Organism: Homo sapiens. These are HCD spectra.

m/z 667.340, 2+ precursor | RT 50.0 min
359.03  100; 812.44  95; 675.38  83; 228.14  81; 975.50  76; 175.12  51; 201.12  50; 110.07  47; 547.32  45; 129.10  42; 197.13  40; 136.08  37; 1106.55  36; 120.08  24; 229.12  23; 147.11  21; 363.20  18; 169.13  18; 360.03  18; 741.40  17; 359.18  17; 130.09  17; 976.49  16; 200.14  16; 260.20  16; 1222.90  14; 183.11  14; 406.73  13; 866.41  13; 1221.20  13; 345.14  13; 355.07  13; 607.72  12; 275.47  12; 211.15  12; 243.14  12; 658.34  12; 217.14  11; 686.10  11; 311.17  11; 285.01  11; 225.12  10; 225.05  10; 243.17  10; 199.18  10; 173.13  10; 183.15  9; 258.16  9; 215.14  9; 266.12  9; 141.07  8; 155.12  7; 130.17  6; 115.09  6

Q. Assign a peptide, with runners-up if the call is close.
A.
- LNMYHQALSTR, 99%

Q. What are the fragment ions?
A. 175.12 is y1; 363.20 is y3; 547.32 is y5; 675.38 is y6; 812.44 is y7; 406.73 is y7^2; 975.50 is y8; 1106.55 is y9; 228.14 is b2; 359.18 is b3; 258.16 is y2-H2O; 200.14 is a2; 173.13 is int. LS-CO; 183.11 is int. LS-H2O; 201.12 is int. LS; 110.07 is immonium H; 136.08 is immonium Y

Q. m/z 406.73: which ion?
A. That peak, m/z 406.73, is y7^2: the last 7 residues (HQALSTR), charge 2+.

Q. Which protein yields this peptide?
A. Exocyst complex component 3 (EXOC3, O60645), residues 312 to 322.